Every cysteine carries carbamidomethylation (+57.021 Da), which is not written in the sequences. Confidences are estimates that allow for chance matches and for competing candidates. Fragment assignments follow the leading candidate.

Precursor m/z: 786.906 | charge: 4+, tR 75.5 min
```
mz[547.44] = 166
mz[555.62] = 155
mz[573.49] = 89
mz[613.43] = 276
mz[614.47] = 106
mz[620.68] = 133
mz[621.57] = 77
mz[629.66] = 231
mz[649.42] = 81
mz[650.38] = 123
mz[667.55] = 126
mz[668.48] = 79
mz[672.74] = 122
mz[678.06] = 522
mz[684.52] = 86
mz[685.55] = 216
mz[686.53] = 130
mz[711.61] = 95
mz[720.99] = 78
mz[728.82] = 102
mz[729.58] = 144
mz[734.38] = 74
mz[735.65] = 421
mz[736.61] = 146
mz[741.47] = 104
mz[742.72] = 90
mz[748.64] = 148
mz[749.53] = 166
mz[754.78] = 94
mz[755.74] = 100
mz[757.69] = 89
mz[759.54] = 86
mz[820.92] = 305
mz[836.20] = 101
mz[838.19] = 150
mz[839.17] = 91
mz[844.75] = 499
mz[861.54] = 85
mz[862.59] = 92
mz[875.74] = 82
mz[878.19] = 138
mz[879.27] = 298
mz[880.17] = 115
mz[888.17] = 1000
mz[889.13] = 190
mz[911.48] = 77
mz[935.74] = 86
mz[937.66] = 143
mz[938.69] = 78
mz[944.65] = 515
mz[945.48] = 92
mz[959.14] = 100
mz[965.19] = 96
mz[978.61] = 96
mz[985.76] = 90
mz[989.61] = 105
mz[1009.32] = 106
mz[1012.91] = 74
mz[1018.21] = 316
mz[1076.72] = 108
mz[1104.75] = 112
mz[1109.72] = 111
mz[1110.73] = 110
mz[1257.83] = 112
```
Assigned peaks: 613.43 y(5); 741.47 y(6) +Q; 937.66 y(8) +PV; 678.06 y(11)^2 +NFR; 735.65 y(12)^2 +D; 844.75 y(14)^2 +MS; 888.17 y(15)^2 +S; 1018.21 y(17)^2 +FL; 820.92 y(21)^3; 685.55 b(6); 1257.83 b(11); 729.58 b(13)^2 +LS; 1104.75 b(19)^2; 1076.72 y(9)-17; 944.65 y(16)^2 or y(24)^3; 614.47 y(5)+i; 938.69 y(8)+i
Top candidate: LLSQN[+0.9840]QPSQIFLSMSDNFRPVQPLNNR, probability 35%; or LLSQNQPSQIFLSMSDN[+0.9840]FRPVQPLNNR, probability 20%; or LLSQNQ[+0.9840]PSQIFLSMSDNFRPVQPLNNR, probability 15%; or LLSQ[+0.9840]NQPSQIFLSMSDNFRPVQPLNNR, probability 10%; or something unlisted, probability 20%
The doubt is over which residue is modified.
Observed mass: 3143.595 Da

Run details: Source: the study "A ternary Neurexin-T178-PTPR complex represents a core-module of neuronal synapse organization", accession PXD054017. Species in the dataset: Mus musculus and Rattus norvegicus. Brain or neuron membrane fractions solubilized in CL-91, affinity-purified, run briefly on SDS-PAGE, lanes cut in two sections, in-gel trypsin digest; nanoLC C18, acetic acid/acetonitrile gradient, Orbitrap Elite (CID top10) or Q Exactive HF-X (HCD top25), positive mode. The peptides come from proteins digested with trypsin. Fragmented by CID. Fragment m/z values are accurate only to about 0.5.